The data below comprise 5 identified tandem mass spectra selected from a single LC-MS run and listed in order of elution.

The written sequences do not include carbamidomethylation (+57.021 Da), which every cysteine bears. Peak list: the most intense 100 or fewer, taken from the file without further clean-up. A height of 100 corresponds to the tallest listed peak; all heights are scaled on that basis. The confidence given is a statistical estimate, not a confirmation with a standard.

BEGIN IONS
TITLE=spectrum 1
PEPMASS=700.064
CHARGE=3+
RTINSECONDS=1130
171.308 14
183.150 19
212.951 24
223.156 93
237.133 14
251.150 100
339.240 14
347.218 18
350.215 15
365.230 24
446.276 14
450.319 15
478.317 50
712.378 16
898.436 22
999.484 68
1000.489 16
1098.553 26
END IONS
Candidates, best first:
* KVHIPSPIKVTGEHEATVR [fairly confident, 90%]
PTMs: none
Marked peaks:
223.156  internal HI-CO
237.133  internal VH
251.150  internal HI
339.240  internal PIK
347.218  b3-H2O
365.230  b3
446.276  y4
450.319  a4
478.317  b4
712.378  y6
898.436  y8
999.484  y9
1000.489  y9 iso1
1098.553  y10

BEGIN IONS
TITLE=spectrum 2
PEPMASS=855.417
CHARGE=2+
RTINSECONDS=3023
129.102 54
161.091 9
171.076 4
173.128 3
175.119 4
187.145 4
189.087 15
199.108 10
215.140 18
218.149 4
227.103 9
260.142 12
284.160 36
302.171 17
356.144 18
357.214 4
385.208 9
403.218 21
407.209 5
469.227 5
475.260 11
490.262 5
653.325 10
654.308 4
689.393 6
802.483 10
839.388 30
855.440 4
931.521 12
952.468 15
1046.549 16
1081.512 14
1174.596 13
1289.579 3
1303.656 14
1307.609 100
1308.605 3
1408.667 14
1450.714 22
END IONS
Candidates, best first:
* TSLTPEEIGEYSGQAK [confident, 99%]
PTMs: none
Marked peaks:
129.102  y1-H2O
161.091  a2
171.076  b2-H2O
187.145  internal LT-CO
189.087  b2
199.108  internal TP
215.140  internal LT
218.149  y2
227.103  internal PE
284.160  b3-H2O
302.171  b3
356.144  internal PEE
385.208  b4-H2O
403.218  b4
469.227  internal PEEI
490.262  y5
653.325  y6
654.308  y12++
839.388  y8
952.468  y9
1081.512  y10
1289.579  b12-H2O
1307.609  b12
1308.605  b12 iso1
1408.667  y13

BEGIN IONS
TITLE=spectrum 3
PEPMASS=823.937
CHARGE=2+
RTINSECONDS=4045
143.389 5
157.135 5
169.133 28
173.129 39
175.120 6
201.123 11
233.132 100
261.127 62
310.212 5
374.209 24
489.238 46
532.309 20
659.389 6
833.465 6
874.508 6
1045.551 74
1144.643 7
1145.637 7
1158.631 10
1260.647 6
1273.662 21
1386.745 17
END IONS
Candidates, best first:
* M[+15.9949]IIDLPDTTVSQVAK [fairly confident, 90%]
PTMs: oxidation on M1
Marked peaks:
201.123  y2-NH3
233.132  a2
261.127  b2
310.212  b3-CH4SO
374.209  b3
489.238  b4
532.309  y5
833.465  y8
1045.551  y10
1158.631  y11
1273.662  y12
1386.745  y13

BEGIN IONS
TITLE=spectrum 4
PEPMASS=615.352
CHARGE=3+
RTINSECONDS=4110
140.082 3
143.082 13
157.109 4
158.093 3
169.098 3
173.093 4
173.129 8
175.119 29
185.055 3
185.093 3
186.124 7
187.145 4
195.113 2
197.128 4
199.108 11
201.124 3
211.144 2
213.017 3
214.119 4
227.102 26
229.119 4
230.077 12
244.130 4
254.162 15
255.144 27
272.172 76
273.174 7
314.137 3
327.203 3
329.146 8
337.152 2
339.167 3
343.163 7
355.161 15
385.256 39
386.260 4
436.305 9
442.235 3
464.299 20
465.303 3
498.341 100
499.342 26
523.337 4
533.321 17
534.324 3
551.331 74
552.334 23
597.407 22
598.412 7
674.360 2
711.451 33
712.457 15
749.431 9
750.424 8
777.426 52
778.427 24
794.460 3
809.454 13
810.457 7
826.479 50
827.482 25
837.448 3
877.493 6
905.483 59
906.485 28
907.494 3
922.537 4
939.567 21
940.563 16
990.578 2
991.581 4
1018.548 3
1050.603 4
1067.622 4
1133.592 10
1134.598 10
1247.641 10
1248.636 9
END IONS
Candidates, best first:
* RPPLSPEQIDNVLIPR [confident, 99%]
PTMs: none
Marked peaks:
157.109  y1-H2O
158.093  y1-NH3
173.129  internal LS-CO
175.119  y1
185.093  internal SP
186.124  internal NV-CO
195.113  internal PP
199.108  internal PE-CO
201.124  internal LS
211.144  internal PL
214.119  internal NV
227.102  internal PE
229.119  internal ID
230.077  internal DN
254.162  b2
255.144  y2-NH3
272.172  y2
273.174  y2 iso1
314.137  internal SPE
327.203  internal NVL
329.146  internal DNV
337.152  internal PEQ-H2O
343.163  internal IDN
355.161  internal PEQ
385.256  y3
386.260  y3 iso1
436.305  a4
464.299  b4
465.303  b4 iso1
498.341  y4
499.342  y4 iso1
523.337  a5
533.321  b5-H2O
534.324  b5-H2O iso1
551.331  b5
552.334  b5 iso1
597.407  y5
598.412  y5 iso1
711.451  y6
712.457  y6 iso1
749.431  a7
777.426  b7
778.427  b7 iso1
809.454  y7-NH3
810.457  y7-NH3 iso1
826.479  y7
827.482  y7 iso1
877.493  a8
905.483  b8
906.485  b8 iso1
907.494  b8 iso2
922.537  y8-NH3
939.567  y8
940.563  y8 iso1
1050.603  y9-NH3
1067.622  y9
1133.592  b10
1134.598  b10 iso1
1247.641  b11
1248.636  b11 iso1

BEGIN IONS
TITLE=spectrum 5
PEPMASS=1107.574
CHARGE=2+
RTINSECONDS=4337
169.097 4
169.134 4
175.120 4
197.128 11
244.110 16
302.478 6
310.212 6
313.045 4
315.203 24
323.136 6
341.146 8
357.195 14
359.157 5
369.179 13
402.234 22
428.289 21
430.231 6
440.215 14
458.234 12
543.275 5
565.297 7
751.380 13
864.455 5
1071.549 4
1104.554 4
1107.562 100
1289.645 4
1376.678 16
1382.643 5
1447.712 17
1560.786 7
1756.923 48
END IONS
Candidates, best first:
* EAASVPVIASGGAGQASDFAPAIK [fairly confident, 90%]
PTMs: none
Marked peaks:
169.097  internal AP
169.134  internal VP-CO
197.128  internal VP
310.212  internal PVI
341.146  b4-H2O
359.157  b4
428.289  y4
430.231  a5
440.215  b5-H2O
458.234  b5
1104.554  y11
1289.645  y14
1376.678  y15
1447.712  y16
1560.786  y17
1756.923  y19

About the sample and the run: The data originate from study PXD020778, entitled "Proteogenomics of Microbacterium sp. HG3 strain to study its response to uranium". The biological material was derived from Microbacterium sp. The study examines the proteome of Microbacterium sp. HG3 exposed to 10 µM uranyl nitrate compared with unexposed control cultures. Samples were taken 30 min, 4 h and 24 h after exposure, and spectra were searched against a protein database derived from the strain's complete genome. The sample: strain: HG3. The digesting enzyme was trypsin. The instrument in this experiment was Q Exactive HF.